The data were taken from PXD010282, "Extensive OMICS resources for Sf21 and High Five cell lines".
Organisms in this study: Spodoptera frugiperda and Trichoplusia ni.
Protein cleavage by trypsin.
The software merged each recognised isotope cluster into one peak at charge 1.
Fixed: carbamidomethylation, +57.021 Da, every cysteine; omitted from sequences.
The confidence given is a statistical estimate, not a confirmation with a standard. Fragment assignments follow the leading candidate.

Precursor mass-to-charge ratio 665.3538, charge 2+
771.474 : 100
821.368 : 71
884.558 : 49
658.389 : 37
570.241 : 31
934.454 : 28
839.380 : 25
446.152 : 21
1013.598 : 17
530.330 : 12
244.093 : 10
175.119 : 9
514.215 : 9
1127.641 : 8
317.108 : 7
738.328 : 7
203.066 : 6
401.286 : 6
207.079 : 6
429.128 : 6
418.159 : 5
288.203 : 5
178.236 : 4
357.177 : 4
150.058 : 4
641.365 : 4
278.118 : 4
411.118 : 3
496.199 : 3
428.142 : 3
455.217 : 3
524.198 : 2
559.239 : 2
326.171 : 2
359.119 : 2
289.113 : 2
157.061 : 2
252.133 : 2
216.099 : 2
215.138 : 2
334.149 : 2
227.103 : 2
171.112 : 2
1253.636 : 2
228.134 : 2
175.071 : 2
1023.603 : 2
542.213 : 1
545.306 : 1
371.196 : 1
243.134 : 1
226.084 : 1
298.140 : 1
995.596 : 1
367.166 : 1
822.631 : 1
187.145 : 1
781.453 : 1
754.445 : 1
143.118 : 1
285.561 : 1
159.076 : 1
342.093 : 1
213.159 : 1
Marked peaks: 175.071 = a2, 175.119 = y1, 203.066 = b2, 215.138 = int EI-CO, 216.099 = int NE-CO, 226.084 = int NE-H2O, 243.134 = int EI, 244.093 = int NE, 288.203 = y2, 289.113 = a3, 317.108 = b3, 357.177 = int NEI, 359.119 = int DNE, 401.286 = y3, 418.159 = a4, 428.142 = b4-H2O, 429.128 = b4-NH3, 446.152 = b4, 530.330 = y4, 542.213 = b5-NH3, 559.239 = b5, 641.365 = y5-NH3, 658.389 = y5, 754.445 = y6-NH3, 771.474 = y6, 884.558 = y7, 995.596 = y8-H2O, 1013.598 = y8, 1127.641 = y9
Matches:
* SDNEILQELLR - high
Modifications: none
Precursor error: -0.4 ppm
Intensity explained: 59%
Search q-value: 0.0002
Stretches of unproven order: S1-D2